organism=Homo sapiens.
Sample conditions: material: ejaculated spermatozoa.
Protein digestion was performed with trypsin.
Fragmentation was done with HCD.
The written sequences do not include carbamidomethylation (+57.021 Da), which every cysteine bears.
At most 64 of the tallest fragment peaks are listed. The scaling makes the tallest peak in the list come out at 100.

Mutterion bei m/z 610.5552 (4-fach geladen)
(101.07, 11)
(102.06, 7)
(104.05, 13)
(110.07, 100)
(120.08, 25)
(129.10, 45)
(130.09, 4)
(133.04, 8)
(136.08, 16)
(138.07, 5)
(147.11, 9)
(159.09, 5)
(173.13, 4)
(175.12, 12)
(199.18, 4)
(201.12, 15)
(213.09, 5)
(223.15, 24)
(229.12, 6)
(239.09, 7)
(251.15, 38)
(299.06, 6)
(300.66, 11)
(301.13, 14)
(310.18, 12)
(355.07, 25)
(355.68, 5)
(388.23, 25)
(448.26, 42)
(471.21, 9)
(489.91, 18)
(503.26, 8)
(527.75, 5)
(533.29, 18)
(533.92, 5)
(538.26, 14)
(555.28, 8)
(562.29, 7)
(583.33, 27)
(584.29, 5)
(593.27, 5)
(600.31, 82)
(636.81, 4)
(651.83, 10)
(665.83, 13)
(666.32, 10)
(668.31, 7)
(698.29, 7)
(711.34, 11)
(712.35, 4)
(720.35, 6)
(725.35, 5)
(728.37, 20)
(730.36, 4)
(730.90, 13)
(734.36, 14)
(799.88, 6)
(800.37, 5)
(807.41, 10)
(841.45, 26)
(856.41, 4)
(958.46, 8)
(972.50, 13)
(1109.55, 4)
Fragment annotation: [(175.12, "y1"), (388.23, "y3"), (503.26, "y4"), (600.31, "y5"), (300.66, "y5++"), (728.37, "y6"), (841.45, "y7"), (972.50, "y8"), (1109.55, "y9"), (555.28, "y9++"), (636.81, "y10++"), (807.41, "y13++"), (730.36, "y18+++"), (251.15, "b2"), (538.26, "b5"), (698.29, "b6"), (471.21, "b8++"), (527.75, "b9++"), (584.29, "b10++"), (665.83, "b11++"), (734.36, "b12++"), (489.91, "b12+++"), (799.88, "b13++"), (856.41, "b14++"), (711.34, "y6-NH3"), (355.68, "y6-H2O++"), (725.35, "b12-H2O++"), (223.15, "a2"), (201.12, "int(DL-CO)"), (213.09, "int(PD)"), (229.12, "int(DL)"), (301.13, "int(YH)"), (101.07, "imm. Q"), (102.06, "imm. E"), (104.05, "imm. M"), (110.07, "imm. H"), (133.04, "imm. C(cam)"), (136.08, "imm. Y")]
Peptide: HLTGECKDLIYHMLQPDVNR
Match probability: 99%
Calculated monoisotopic mass: 2438.1835 Da
Explained intensity: 65%
Protein: Testis-specific serine/threonine-protein kinase 1 (TSSK1B, Q9BXA7)
Observed mass: 2438.192 Da
Order taken from the database: H1-L2, T3-E5, V18-N19